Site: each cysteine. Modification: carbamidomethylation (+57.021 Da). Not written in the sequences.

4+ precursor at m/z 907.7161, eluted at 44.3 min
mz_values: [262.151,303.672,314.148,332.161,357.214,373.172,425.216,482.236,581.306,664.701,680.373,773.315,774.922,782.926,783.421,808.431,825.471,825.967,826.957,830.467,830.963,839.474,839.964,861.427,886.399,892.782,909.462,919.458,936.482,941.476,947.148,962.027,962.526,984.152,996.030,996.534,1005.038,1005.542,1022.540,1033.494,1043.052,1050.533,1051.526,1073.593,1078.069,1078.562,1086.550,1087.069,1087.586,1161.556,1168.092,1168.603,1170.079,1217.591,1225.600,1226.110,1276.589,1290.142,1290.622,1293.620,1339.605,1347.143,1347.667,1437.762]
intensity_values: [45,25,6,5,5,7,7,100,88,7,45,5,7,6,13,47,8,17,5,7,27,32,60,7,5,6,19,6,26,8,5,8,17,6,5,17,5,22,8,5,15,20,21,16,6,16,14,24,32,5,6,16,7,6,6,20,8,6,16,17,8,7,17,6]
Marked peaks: y(4) 482.236 | y(5) 581.306 | y(7) 808.431 | y(2) 262.151 | y(6) 680.373 | b(16) 2+ 839.474 | b(16)-NH3 2+ 830.963 | y(8) 936.482 | y(9) 1050.533 | y(11) 1293.620 | b(19)-NH3 2+ 996.534 | y(11)-NH3 1276.589 | y(3) 425.216 | int(DTGV) 373.172 | b(16)-H2O 2+ 830.467 | y(8)-NH3 919.458 | b(20)-NH3 2+ 1078.069 | b(15) 2+ 782.926 | int(PFS-H2O) 314.148 | int(PFSYYD) 773.315 | y(10)-NH3 1161.556 | b(19) 2+ 1005.038 | b(19)-H2O 2+ 996.030 | int(PFS) 332.161 | b(3) 357.214
Top hit: IKDTGVIALGHRESSIPFSYYDQNQQVVGYSR, probability 0.90
Chemical formula: C161H247N45O51
Calculated mass: 3626.8118 Da
Error: +6.5 ppm
Explained intensity: 52%
Backbone bonds with an ion: 13 of 31
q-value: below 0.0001
Residues the ladder does not order: I1-D3, T4-S15, P17-S19, D22-Q23, S31-R32

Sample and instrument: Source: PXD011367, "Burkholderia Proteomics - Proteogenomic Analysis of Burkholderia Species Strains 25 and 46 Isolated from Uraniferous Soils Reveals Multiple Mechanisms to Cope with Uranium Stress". The sample analysed here came from Burkholderia sp. H5.7(2011). Digestion was done with trypsin. Data were collected on Q Exactive.